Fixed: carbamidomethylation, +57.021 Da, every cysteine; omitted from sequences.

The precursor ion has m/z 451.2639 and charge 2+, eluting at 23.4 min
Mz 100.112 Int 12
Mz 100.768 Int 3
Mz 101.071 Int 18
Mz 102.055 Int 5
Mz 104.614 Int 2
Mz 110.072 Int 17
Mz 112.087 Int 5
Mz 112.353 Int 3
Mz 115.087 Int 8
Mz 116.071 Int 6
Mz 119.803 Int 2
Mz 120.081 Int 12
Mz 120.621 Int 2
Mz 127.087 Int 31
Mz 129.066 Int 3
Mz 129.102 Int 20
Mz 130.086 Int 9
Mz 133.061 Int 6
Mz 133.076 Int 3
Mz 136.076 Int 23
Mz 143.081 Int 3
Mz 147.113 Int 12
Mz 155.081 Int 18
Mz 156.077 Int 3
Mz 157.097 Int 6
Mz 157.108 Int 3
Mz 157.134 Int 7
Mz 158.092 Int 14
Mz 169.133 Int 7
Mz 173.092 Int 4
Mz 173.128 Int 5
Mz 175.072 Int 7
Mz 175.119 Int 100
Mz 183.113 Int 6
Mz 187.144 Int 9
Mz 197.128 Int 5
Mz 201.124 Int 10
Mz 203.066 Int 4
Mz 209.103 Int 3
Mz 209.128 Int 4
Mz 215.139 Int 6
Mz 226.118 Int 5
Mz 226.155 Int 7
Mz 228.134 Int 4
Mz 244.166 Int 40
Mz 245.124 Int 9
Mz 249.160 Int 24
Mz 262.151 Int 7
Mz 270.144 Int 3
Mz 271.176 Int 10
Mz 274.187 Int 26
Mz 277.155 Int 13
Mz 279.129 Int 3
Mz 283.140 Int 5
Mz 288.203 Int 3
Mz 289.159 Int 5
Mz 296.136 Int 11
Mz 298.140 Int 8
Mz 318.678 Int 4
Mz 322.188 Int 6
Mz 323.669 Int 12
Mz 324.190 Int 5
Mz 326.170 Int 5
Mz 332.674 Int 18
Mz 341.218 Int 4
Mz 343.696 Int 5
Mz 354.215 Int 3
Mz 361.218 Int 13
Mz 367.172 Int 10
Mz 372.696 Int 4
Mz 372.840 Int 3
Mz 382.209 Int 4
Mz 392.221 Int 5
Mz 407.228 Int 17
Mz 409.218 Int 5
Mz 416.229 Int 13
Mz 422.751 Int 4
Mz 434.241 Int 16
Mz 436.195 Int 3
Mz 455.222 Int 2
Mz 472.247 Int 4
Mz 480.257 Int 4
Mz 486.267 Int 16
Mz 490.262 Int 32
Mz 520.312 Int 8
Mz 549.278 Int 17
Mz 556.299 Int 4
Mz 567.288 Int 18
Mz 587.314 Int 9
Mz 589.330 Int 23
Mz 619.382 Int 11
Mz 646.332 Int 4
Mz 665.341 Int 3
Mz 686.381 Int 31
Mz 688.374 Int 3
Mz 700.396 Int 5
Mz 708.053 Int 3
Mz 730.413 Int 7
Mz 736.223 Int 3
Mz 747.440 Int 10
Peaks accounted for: 147.113 = y1 +K, 244.166 = y2 +P, 407.228 = y3 +Y, 520.312 = y4 +I, 619.382 = y5 +V, 747.440 = y6 +Q, 422.751 = y7++ +P, 155.081 = b2 +GP, 283.140 = b3 +Q, 382.209 = b4 +V, 129.102 = y1-H2O, 130.086 = y1-NH3, 226.155 = y2-H2O, 730.413 = y6-NH3, 127.087 = a2, 354.215 = a4, 341.218 = internal QVI, 101.071 = immonium Q, 136.076 = immonium Y
Assignment: GPQVIYPK
Confidence: probable, 90%
Modified residues: none; Precursor error: +7.0 ppm; Protein: tRNA (adenine(58)-N(1))-methyltransferase TrmI (trmI, P9WFZ1); Residues: 79-86; Organism: Mycobacterium tuberculosis; Precursor neutral mass: 900.513 Da
Apparently also in the isolation window: ASHALSPPVEVSR (3+, m/z 450.58): 175.119 = y1, 262.151 = y2, 296.136 = b3, 361.218 = y3, 367.172 = b4, 480.257 = b5, 490.262 = y4, 567.288 = b6, 589.330 = y5, 686.381 = y6

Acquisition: The study's record names Homo sapiens and Mycobacterium tuberculosis H37Rv. The protease here was trypsin. Acquired on Q Exactive HF-X.